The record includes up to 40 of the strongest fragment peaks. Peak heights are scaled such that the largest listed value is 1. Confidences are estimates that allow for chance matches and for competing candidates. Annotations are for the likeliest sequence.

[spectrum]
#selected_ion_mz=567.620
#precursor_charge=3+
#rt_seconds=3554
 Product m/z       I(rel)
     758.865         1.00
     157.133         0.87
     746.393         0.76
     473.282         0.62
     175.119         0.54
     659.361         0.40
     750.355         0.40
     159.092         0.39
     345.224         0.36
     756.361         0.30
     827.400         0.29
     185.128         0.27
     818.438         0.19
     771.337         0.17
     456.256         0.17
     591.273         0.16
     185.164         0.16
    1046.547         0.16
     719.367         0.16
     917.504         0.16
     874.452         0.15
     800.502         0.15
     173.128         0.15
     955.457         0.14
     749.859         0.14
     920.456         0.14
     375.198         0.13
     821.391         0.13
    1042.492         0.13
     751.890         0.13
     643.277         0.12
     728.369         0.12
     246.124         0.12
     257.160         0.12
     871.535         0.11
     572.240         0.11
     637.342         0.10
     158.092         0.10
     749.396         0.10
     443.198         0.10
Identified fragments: {"y1 +R": 175.119, "y3 +AV": 345.224, "y4 +Q": 473.282, "y5 +W": 659.361, "y6 +S": 746.393, "y7 +Q": 874.452, "y13++": 758.865, "b2 +AL": 185.128, "b7": 756.361, "b8 +A": 827.400, "b9 +Q": 955.457, "b10 +S": 1042.492, "y1-NH3": 158.092, "y2-NH3": 257.160, "y4-NH3": 456.256, "y13-H2O++": 749.859, "y13-NH3++": 750.355, "a2": 157.133, "a7": 728.369, "int GNRD": 443.198, "imm. W": 159.092}
Top candidate: ALGNRDEAQSWQAVR
Confidence in the match: 99%
PTMs: none; Calculated mass: 1699.8390 Da; Matched intensity: 73%; Backbone bonds with an ion: 8 of 14; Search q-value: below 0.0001; Residues whose order the peaks leave open: A1-L2, G3-E7, A13-V14
Looks chimeric with: VTTQNLEVVKTDAER (3+, m/z 568.30): y3 375.198, y5 591.273, y6 719.367, y7 818.438, y8 917.504, y9 1046.547

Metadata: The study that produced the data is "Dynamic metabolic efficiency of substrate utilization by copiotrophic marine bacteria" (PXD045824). The study covers Alteromonas macleodii and Ruegeria pomeroyi DSS-3. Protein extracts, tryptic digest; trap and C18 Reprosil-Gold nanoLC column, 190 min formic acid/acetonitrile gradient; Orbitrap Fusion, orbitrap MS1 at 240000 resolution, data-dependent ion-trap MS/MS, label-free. Sample details: strain: DSS-3; material: cells; medium: glucose + acetate. Proteins were proteolysed with trypsin. Measured on Orbitrap Fusion.